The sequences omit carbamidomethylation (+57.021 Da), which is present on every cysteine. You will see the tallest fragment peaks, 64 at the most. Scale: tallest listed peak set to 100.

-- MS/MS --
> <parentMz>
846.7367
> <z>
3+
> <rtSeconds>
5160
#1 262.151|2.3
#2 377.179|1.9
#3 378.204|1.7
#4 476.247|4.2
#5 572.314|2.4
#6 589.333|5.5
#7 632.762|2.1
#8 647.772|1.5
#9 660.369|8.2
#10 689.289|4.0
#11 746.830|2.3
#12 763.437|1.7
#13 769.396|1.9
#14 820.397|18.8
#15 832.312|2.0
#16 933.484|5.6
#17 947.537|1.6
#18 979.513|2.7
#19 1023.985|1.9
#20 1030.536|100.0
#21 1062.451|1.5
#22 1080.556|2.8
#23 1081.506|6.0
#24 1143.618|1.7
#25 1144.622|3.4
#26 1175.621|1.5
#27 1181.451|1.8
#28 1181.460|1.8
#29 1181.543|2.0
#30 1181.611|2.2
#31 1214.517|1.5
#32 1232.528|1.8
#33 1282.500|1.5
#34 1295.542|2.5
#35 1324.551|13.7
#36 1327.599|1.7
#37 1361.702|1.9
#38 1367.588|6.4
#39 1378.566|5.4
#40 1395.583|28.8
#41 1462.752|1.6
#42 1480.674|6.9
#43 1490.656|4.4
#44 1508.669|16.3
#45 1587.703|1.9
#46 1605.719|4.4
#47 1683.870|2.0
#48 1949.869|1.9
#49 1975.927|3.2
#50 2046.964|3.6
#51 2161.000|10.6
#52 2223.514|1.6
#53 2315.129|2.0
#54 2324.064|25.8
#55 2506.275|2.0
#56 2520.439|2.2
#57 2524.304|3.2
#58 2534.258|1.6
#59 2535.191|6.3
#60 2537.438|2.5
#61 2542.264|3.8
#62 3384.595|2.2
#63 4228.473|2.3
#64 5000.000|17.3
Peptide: TLYNACMHAFDALPICALVDSR, probability 0.99
Calculated monoisotopic mass: 2537.1865 Da
Intensity explained: 75%
Backbone bonds with an ion: 15 of 21
Measured neutral mass: 2537.188 Da
Order taken from the database: T1-L2, C6-A9, F10-D11, S21-R22
Identified fragments: y2 = 262.15 | y3 = 377.18 | b3 = 378.20 | y4 = 476.25 | y10++ = 572.31 | y5 = 589.33 | y6 = 660.37 | b12-H2O++ = 689.29 | y7 = 820.40 | y8 = 933.48 | y18++ = 1023.99 | y9 = 1030.54 | b9 = 1062.45 | y10 = 1143.62 | b11 = 1324.55 | a12 = 1367.59 | b12-NH3 = 1378.57 | b12 = 1395.58 | a13 = 1480.67 | b13-H2O = 1490.66 | b13 = 1508.67 | b14-H2O = 1587.70 | b14 = 1605.72 | b17 = 1949.87 | y17 = 1975.93 | y18 = 2046.96 | y19 = 2161.00 | y20 = 2324.06

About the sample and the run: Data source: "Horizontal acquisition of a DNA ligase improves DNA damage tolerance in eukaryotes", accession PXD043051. Organism of origin: Adineta vaga. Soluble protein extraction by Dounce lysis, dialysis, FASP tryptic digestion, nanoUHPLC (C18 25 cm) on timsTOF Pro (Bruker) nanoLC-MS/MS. For digestion, trypsin was used. Data acquired on timsTOF Pro.